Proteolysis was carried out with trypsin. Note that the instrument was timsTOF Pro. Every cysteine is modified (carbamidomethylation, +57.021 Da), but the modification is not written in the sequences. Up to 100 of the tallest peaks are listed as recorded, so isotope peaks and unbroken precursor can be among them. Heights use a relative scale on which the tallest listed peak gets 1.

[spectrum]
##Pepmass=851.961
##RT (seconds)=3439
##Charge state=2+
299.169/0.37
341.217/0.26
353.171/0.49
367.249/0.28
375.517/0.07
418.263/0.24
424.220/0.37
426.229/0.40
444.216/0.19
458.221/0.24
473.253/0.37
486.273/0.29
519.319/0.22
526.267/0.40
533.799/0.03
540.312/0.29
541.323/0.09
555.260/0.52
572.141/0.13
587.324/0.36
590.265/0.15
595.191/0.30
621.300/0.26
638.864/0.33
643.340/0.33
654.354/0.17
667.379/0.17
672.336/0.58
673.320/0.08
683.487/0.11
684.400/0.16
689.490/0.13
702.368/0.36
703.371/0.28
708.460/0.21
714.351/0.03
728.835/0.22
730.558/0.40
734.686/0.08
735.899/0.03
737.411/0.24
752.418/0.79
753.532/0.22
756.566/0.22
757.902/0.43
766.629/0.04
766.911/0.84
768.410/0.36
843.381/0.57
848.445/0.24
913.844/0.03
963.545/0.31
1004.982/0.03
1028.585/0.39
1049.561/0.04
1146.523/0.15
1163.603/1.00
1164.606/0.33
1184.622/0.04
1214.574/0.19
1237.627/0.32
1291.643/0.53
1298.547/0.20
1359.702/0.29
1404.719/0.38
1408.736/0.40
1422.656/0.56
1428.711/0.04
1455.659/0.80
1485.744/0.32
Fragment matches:
mz,ion
418.263,y4
519.319,y5
737.411,y7
1049.561,y10
1163.603,y11
1291.643,y13
1404.719,y14
766.911,y15++
299.169,b3
540.312,b6
654.354,b7
1184.622,b12
848.445,y8-NH3
473.253,y9-NH3++
757.902,y15-H2O++
341.217,int. VQL
1164.606,y11 M+1
Interpretation: AVQLGANSPQAFTTLGK
Confidence: 0.99
Formula: C75H123N21O24; Theoretical neutral mass: 1701.9050 Da; Bond coverage: 8 of 16; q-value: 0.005; Precursor neutral mass: 1701.907 Da; Order taken from the database: A1-V2, G5-A6, S8-Q10, A11-F12, T14-K17